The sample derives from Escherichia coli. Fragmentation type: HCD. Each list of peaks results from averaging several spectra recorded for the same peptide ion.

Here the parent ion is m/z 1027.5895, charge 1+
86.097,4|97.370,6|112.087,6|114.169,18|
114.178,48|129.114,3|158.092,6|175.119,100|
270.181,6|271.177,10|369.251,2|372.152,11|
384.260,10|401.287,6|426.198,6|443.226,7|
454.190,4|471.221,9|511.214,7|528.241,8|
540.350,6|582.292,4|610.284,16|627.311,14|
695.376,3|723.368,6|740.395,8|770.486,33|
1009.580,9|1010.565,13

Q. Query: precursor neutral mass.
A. It is 1026.582 Da, since (m/z − 1.00728) × 1 gives that value.

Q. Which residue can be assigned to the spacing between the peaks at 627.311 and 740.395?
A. Gap: 113.084 | Match: leucine or isoleucine (L/I) | Residue mass: 113.084

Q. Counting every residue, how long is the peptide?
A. Peptide length = 10 residues.

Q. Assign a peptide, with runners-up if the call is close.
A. AGENVGVLLR
Reliability: very high

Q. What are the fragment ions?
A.
86.097  immonium L/I
112.087  immonium R-NH3
129.114  immonium R
175.119  y1
270.181  internal GVL
369.251  internal VGVL
372.152  b4
401.287  y3
443.226  a5
454.190  b5-NH3
471.221  b5
511.214  b6-NH3
528.241  b6
540.350  y5-NH3
610.284  b7-NH3
627.311  b7
723.368  b8-NH3
740.395  b8
770.486  y7
1009.580  precursor-H2O
1010.565  precursor-NH3

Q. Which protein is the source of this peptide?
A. Elongation factor Tu 2 (tufB, P0CE48), residues 271 to 280; number of other genes with the same peptide: 1.

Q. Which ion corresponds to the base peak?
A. The signal at m/z 175.119 corresponds to y1, namely the last residue (R), charge 1+.

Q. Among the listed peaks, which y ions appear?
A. y1, y3 and y7.

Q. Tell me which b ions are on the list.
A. b4, b5, b6, b7 and b8.